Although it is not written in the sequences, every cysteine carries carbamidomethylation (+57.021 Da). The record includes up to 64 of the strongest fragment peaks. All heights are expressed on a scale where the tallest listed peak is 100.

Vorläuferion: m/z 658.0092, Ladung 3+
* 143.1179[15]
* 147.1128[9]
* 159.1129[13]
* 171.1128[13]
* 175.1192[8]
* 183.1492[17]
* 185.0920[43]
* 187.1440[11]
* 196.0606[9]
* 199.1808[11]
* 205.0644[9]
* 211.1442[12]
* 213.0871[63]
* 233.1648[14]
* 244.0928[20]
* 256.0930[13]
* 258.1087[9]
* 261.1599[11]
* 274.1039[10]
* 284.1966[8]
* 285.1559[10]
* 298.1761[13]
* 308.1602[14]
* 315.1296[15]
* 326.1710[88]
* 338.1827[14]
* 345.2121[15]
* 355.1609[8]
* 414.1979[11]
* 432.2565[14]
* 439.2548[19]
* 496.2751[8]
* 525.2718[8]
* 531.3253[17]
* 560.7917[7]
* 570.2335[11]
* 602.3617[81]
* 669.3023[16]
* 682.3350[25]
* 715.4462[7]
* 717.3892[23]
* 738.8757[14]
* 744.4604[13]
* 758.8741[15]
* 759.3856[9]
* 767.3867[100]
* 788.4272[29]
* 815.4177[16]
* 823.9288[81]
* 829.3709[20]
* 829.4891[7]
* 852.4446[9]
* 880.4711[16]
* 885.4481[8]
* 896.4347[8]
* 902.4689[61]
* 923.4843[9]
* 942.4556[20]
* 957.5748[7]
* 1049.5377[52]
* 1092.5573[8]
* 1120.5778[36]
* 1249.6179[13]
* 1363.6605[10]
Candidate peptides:
1) DPILGLNEAFNADTRPTK, 99%
Monoisotopic mass: 1971.0062 Da; Error: -0.2 ppm; Intensity explained: 77%; Cleavages seen: 14 of 17; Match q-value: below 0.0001; Protein: Aminotransferase (tyrB1, Q0KCH9); Taxon: Cupriavidus necator; Measured neutral mass: 1971.006 Da; Residues the ladder does not order: D1-P2, T14-R15, P16-T17
Labelled peaks:
- internal LG-CO, 143.1179
- y1, 147.1128
- internal LG, 171.1128
- internal PI-CO, 183.1492
- a2, 185.0920
- internal PI, 211.1442
- b2, 213.0871
- internal NE, 244.0928
- internal ILG, 284.1966
- internal GLN, 285.1559
- a3, 298.1761
- b3-H2O, 308.1602
- internal NEA, 315.1296
- b3, 326.1710
- y3, 345.2121
- internal GLNE, 414.1979
- b4, 439.2548
- b5, 496.2751
- y9(2+), 525.2718
- y10(2+), 560.7917
- y5, 602.3617
- y12(2+), 682.3350
- y6, 717.3892
- y13(2+), 738.8757
- y14-NH3(2+), 758.8741
- y14(2+), 767.3867
- y7, 788.4272
- y15-NH3(2+), 815.4177
- y15(2+), 823.9288
- b8, 852.4446
- y16(2+), 880.4711
- y8-NH3, 885.4481
- y8, 902.4689
- b9, 923.4843
- y9, 1049.5377
- y10, 1120.5778
- y11, 1249.6179
- y12, 1363.6605
Probable co-eluting peptide: HSMDVVVDEENLAVSIGR, charge 3, m/z 657.33; its peaks: y1 175.1192, y4 432.2565, y5 531.3253, b5 570.2335, b6 669.3023, y7 715.4462, y8 829.4891

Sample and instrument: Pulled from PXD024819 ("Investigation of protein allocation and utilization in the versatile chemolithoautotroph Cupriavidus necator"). Sample: Cupriavidus necator H16. Sample conditions: strain: H16 (DSM 428); genome: GCA_000009285.2; material: whole cells; setting: chemostat steady state; medium: minimal medium, ammonium limitation (fructose carbon source); dilution rate: 0.20 per hour. Digested with trypsin. The instrument in this experiment was Q Exactive HF; ions were fragmented by HCD.